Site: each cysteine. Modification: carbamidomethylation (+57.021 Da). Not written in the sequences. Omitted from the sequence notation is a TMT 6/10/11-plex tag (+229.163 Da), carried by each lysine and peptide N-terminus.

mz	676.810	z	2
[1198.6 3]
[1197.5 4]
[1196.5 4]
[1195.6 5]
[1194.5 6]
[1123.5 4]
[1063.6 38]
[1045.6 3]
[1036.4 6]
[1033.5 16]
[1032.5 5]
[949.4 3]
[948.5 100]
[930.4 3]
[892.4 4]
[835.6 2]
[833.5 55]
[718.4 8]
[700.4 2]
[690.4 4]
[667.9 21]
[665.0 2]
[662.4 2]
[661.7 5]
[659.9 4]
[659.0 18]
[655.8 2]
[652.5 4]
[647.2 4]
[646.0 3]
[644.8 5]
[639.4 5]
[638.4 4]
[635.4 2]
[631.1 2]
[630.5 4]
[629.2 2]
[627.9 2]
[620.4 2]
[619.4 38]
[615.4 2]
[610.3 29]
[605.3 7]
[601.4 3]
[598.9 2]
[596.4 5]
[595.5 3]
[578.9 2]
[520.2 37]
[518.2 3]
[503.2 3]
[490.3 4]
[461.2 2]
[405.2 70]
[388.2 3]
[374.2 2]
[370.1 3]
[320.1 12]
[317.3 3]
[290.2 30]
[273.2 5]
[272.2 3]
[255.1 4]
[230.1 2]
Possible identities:
* SGSGSIDDDRD 99%
Modified residues: only the fixed ones
Share of listed intensity explained: 69%
Peak identities:
* 272.2 = y2-H2O
* 273.2 = y2-NH3
* 290.2 = y2
* 317.3 = b1
* 374.2 = b2
* 388.2 = y3-NH3
* 405.2 = y3
* 461.2 = b3
* 503.2 = y4-NH3
* 520.2 = y4
* 605.3 = b5
* 610.3 = b10++
* 635.4 = y5
* 667.9 = parent-H2O++
* 690.4 = a6
* 700.4 = b6-H2O
* 718.4 = b6
* 833.5 = b7
* 892.4 = y8
* 930.4 = b8-H2O
* 948.5 = b8
* 949.4 = b8 isotope
* 1036.4 = y10
* 1045.6 = b9-H2O
* 1063.6 = b9

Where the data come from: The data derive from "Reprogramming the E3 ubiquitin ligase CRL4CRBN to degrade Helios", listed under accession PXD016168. Species sampled: Homo sapiens. Recorded for this sample: run type: fraction series; strain: Jurkat; material: cells; health: T-cell acute lymphoblastic leukemia cell line; time: 4 hours; tmt channels: vehicle (DMSO) x3, ALV1 1 µM, ALV2 1 µM; fraction: 15. The protease here was trypsin. MS instrument: Orbitrap Fusion Lumos | fragmentation: CID. The fragment scans are low resolution (about ±0.5 m/z).